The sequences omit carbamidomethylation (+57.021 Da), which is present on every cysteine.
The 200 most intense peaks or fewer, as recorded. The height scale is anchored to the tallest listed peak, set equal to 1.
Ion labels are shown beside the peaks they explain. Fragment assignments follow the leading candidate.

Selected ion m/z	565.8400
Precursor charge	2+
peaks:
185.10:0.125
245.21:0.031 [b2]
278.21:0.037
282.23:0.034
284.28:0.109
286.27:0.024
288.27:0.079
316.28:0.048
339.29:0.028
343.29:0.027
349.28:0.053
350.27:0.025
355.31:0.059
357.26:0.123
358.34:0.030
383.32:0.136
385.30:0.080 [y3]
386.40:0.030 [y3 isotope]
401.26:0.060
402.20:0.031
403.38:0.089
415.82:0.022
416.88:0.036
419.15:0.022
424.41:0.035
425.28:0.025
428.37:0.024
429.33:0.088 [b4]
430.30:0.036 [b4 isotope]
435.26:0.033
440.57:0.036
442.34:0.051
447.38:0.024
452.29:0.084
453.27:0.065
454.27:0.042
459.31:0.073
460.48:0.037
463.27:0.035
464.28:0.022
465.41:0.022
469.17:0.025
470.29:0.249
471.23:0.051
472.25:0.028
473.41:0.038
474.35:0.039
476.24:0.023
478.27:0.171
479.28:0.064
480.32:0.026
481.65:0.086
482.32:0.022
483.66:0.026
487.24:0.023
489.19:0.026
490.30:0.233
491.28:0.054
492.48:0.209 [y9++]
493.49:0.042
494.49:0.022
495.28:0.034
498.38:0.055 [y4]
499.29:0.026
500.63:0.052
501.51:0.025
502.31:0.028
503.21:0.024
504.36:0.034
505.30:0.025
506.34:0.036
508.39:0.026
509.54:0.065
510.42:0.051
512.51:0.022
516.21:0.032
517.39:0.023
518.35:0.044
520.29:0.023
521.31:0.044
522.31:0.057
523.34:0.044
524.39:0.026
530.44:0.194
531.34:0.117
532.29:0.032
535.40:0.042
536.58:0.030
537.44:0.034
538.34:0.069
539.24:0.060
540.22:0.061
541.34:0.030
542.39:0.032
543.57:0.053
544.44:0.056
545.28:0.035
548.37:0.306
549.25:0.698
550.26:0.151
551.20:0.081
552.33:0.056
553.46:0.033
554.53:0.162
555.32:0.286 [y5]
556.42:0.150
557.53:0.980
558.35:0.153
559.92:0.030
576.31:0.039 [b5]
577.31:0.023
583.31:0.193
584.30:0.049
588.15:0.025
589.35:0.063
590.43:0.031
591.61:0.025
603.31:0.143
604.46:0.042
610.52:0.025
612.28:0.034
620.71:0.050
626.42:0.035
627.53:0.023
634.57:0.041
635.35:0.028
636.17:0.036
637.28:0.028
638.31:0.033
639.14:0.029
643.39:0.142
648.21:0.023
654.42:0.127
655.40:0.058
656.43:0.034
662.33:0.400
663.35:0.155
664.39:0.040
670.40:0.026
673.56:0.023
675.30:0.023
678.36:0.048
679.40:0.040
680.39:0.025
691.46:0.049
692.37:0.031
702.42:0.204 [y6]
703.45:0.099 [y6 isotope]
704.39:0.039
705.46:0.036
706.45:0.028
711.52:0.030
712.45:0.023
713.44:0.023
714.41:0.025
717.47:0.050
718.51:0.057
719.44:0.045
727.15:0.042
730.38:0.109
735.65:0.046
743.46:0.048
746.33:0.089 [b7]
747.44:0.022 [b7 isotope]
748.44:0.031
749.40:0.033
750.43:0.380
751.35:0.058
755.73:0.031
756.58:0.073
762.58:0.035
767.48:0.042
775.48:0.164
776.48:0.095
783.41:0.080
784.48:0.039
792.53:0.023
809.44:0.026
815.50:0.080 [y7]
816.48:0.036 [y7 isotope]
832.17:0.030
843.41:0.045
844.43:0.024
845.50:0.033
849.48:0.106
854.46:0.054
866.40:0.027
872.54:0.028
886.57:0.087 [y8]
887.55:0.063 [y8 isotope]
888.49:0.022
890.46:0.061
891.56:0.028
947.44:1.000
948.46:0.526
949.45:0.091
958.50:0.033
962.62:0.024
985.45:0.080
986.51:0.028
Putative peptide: FPALFGIPIR (prob. 99%)
Chemical formula: C57H87N13O11 | Calculated mass: 1129.6648 Da | Error: +0.6 ppm | Intensity explained: 10% | Bonds covered: 7 of 9 | Protein: Alsin (CGI_10012236, K1R9I4) | Position in protein: 64-73 | Protein's organism: Magallana gigas | Stretches of unproven order: P8-R10

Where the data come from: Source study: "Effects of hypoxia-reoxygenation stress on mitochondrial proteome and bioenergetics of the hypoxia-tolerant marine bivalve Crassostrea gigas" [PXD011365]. The sample was obtained from Magallana gigas. Conditions of this sample: material: gill mitochondria; extract: phosphoprotein-enriched mitochondrial proteins. Digested with trypsin. Fragment m/z values are accurate only to about 0.5.